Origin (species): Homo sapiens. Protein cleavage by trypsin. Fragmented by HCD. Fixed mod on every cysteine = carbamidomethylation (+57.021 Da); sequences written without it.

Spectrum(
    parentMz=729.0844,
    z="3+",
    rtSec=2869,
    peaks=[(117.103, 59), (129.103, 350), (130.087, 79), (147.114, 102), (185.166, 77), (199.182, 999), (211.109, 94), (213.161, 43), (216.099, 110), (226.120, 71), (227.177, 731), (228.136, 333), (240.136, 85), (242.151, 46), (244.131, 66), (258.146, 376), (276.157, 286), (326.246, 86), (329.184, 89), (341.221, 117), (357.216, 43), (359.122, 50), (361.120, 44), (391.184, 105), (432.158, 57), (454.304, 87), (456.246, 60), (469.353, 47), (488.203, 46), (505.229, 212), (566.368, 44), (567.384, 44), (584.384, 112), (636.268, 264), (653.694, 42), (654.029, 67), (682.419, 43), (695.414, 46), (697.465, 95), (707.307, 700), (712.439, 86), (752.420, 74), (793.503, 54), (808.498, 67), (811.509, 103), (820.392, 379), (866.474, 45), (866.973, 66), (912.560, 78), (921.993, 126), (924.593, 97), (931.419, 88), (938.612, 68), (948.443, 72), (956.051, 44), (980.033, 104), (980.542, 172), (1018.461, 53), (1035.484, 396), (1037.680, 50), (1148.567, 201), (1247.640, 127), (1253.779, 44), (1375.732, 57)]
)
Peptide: LIVQLDKKVISQIAMNDEK (99%)
PTMs: none
Calculated mass: 2184.2188 Da
Precursor mass error: +5.8 ppm
Matched intensity: 87%
Cleavages seen: 17 of 18
Order not fixed by the main ion series: none
Explained peaks: y1-H2O 129.103; y1-NH3 130.087; y1 147.114; internal-IV-CO 185.166; a2 199.182; internal-IV 213.161; internal-SQ 216.099; b2 227.177; internal-VQ 228.136; internal-QL 242.151; internal-DK 244.131; y2-H2O 258.146; y2 276.157; b3 326.246; internal-ISQ 329.184; internal-IVQ 341.221; internal-LDK 357.216; internal-NDE 359.122; internal-MND 361.120; y3 391.184; internal-AMND 432.158; b4 454.304; internal-VQLD 456.246; internal-KKVI 469.353; y4-NH3 488.203; y4 505.229; b5 567.384; y5 636.268; y17^3 653.694; y17^3 13C 654.029; b6 682.419; y6 707.307; y13^2 752.420; y7 820.392; y15^2 866.474; y15^2 13C 866.973; y16-NH3^2 921.993; y8-NH3 931.419; b8 938.612; y8 948.443; y17^2 980.033; y17^2 13C 980.542; y9-NH3 1018.461; y9 1035.484; b9 1037.680; y10 1148.567; y11 1247.640; y12 1375.732